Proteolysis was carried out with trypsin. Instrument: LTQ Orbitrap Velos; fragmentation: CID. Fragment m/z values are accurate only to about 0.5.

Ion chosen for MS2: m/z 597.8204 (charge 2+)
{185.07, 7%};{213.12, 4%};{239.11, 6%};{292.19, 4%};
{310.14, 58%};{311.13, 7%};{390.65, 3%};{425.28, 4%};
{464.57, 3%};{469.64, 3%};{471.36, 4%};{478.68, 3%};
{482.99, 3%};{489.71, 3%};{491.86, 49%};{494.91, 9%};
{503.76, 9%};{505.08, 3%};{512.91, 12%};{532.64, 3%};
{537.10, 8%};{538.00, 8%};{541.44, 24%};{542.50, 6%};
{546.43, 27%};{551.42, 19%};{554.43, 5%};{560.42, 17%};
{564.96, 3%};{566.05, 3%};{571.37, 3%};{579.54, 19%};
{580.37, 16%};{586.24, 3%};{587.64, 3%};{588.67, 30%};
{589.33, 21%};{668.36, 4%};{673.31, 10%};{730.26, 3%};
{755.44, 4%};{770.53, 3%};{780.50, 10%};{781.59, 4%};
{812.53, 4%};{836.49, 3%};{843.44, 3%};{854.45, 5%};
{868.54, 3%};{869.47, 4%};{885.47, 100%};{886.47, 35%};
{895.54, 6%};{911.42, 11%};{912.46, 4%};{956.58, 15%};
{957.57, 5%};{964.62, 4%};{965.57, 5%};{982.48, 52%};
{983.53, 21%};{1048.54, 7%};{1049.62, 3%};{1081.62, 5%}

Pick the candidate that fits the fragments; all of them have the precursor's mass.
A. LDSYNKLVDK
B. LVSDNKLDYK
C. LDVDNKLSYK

Choose B, LVSDNKLDYK.

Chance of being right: 0.99
Fragment annotation: [(185.07, "a(2)"), (213.12, "b(2)"), (292.19, "y(2)-H2O"), (310.14, "y(2)"), (425.28, "y(3)"), (491.86, "y(8) 2+"), (541.44, "y(9) 2+"), (588.67, "p-H2O 2+"), (770.53, "b(7)"), (780.50, "y(6)"), (781.59, "y(6) iso1"), (868.54, "b(8)-NH3"), (885.47, "b(8)"), (886.47, "b(8) iso1"), (895.54, "y(7)"), (982.48, "y(8)"), (983.53, "y(8) iso1"), (1048.54, "b(9)"), (1049.62, "b(9) iso1"), (1081.62, "y(9)")]